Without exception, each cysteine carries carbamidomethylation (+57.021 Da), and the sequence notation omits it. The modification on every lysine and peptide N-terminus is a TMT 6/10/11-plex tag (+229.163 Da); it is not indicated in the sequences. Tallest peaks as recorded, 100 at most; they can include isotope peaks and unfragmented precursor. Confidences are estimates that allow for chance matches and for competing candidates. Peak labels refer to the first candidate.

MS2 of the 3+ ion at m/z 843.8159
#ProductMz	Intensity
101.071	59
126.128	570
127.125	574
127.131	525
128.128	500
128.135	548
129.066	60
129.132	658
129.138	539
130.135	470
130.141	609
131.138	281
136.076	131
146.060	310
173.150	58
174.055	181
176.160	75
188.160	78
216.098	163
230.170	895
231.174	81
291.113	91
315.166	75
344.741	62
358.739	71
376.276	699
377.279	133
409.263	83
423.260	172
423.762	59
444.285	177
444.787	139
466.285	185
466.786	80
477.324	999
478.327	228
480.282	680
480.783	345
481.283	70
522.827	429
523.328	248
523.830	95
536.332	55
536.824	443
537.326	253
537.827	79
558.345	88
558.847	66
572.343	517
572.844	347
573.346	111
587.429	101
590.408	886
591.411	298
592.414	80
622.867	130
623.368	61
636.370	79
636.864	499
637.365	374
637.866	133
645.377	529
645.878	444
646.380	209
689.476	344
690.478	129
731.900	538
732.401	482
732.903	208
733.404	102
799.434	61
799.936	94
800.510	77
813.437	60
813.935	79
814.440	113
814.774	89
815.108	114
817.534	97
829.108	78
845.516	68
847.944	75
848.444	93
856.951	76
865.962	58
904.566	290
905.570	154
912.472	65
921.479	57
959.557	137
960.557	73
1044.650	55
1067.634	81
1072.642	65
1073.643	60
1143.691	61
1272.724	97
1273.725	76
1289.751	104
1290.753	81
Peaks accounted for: 376.276 y1; 477.324 y2; 590.408 y3; 689.476 y4; 817.534 y5; 904.566 y6; 1067.634 y7; 587.429 b1; 358.739 b2^2; 845.516 b3; 423.260 b3^2; 959.557 b4; 480.282 b4^2; 1072.642 b5; 536.824 b5^2; 572.343 b6^2; 1272.724 b7; 636.864 b7^2; 731.900 b8^2; 813.437 b9^2; 856.951 b10^2; 800.510 y5-NH3; 847.944 b10-H2O^2; 912.472 b11-NH3^2; 1044.650 a5; 216.098 int SQ; 315.166 int SQV; 101.071 immonium Q; 136.076 immonium Y; 230.170 whole tag; 126.128 reporter; 127.125 reporter; 127.131 reporter; 128.128 reporter; 128.135 reporter; 129.132 reporter; 129.138 reporter; 130.135 reporter; 130.141 reporter; 131.138 reporter; 231.174 whole tag 13C; 377.279 y1 13C; 423.762 b3^2 13C; 478.327 y2 13C; 480.783 b4^2 13C; 481.283 b4^2 13C2; 537.326 b5^2 13C; 537.827 b5^2 13C2; 572.844 b6^2 13C; 573.346 b6^2 13C2; 591.411 y3 13C; 592.414 y3 13C2; 637.365 b7^2 13C; 637.866 b7^2 13C2; 690.478 y4 13C; 732.401 b8^2 13C; 732.903 b8^2 13C2; 733.404 b8^2 13C3; 813.935 b9^2 13C; 814.440 b9^2 13C2; 848.444 b10-H2O^2 13C; 905.570 y6 13C; 960.557 b4 13C; 1073.643 b5 13C; 1273.725 b7 13C
First choice: KEENLAEW(+3.99)YSQVITK
Certainty: good
Also possible: -
Calculated monoisotopic mass: 2528.4095 Da | Precursor error: +6.5 ppm | Matched intensity: 79% | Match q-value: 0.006 | Organism: Mus musculus | Residues whose order the peaks leave open: none

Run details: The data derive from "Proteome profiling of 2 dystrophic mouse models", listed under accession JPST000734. The biological material was derived from Mus musculus. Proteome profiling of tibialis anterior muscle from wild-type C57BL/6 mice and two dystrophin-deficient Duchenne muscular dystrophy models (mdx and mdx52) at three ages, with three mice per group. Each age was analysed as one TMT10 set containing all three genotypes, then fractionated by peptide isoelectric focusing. Experimental condition: strain: C57BL/6 background; material: tibialis anterior muscle; health: mixed: healthy and Duchenne muscular dystrophy models; multiplexed genotypes: wild type, mdx, mdx52 (3 mice each); fraction: IEF fraction 68. Digestion: trypsin. Fragmentation was carried out by HCD, with Q Exactive as the instrument.